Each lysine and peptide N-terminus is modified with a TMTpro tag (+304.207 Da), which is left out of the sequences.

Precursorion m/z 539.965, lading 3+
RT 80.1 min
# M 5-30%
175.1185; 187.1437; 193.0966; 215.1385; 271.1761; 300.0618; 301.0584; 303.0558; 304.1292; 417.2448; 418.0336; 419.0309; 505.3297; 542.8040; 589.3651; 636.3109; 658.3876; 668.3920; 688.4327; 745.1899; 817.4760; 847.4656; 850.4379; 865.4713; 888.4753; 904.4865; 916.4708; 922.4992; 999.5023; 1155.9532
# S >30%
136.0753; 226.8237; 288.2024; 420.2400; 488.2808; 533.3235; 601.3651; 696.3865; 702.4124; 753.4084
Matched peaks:
y1+: 175.1185
y2+: 288.2024
y3+: 417.2448
y4+: 488.2808
y5+: 601.3651
y6+: 702.4124
y7+: 865.4713
y8+: 922.4992
b1+: 420.2400
b2+: 533.3235
b3+: 696.3865
b4+: 753.4084
b5+: 916.4708
y2-NH3+: 271.1761
y7-H2O+: 847.4656
y8-H2O+: 904.4865
b6-H2O+: 999.5023
a2+: 505.3297
a3+: 668.3920
a5+: 888.4753
int TL-CO: 187.1437
int TL: 215.1385
imm(Y): 136.0753
Top candidate: DLYGYTLAELR
Assignment confidence: near certain
PTMs: only the fixed ones
Formula: C68[13C]7H117N15[15N]2O22
Matched intensity: 76%
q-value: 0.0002
Protein's organism: Bdellovibrio bacteriovorus

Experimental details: organism=Bdellovibrio bacteriovorus HD100. Recorded for this sample: strain: HD100 and K-12 MG1655; material: cell pellet; genotype: wild type; medium: Ca/HEPES buffer. Digest: trypsin. Analysis was carried out on Orbitrap Fusion Lumos.